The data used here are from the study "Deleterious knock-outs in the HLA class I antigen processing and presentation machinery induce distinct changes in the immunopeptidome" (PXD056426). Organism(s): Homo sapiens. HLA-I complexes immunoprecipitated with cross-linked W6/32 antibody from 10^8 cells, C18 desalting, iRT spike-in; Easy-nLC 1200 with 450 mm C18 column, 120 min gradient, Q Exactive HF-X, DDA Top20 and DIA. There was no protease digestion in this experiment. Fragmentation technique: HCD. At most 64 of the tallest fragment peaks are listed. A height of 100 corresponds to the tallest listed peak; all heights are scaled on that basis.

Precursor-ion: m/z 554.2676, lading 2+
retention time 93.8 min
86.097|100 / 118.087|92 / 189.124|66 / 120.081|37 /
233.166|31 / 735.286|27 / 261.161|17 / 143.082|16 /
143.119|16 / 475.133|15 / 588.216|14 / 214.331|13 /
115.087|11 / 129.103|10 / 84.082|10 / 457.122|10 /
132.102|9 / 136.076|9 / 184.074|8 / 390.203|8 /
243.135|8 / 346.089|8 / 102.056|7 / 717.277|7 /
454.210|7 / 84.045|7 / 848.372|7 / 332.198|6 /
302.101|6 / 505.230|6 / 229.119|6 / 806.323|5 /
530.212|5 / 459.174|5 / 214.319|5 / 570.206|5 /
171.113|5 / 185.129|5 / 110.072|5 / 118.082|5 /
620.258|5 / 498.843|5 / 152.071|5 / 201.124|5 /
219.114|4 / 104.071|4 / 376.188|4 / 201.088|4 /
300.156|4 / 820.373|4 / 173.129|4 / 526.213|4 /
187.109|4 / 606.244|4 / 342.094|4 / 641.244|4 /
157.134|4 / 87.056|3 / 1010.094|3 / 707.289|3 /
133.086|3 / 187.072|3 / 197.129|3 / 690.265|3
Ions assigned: 118.087 y1 +V; 189.124 y2 +A; 261.161 b2 +FL; 390.203 b3 +E; 505.230 b4 +D; 620.258 b5 +D; 735.286 b6 +D; 848.372 b7 +I; 171.113 y2-H2O; 717.277 b6-H2O; 233.166 a2; 707.289 a6; 820.373 a7; 115.087 internal-AA-CO; 143.082 internal-AA; 157.134 internal-IA-CO; 185.129 internal-IA; 201.124 internal-DI-CO; 229.119 internal-DI; 243.135 internal-LE; 300.156 internal-DIA; 346.089 internal-DDD; 459.174 internal-DDDI; 475.133 internal-EDDD; 84.045 imm(E-H2O); 86.097 imm(L/I); 102.056 imm(E); 120.081 imm(F)
Match: FLEDDDIAAV
Assignment confidence: 99%
Close rivals: none close
Elemental formula: C49H74N10O19; Error: +6.7 ppm; Share of listed intensity explained: 70%; Cleavages seen: 8 of 9; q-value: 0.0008; Protein's organism: Homo sapiens; Neutral mass: 1106.521 Da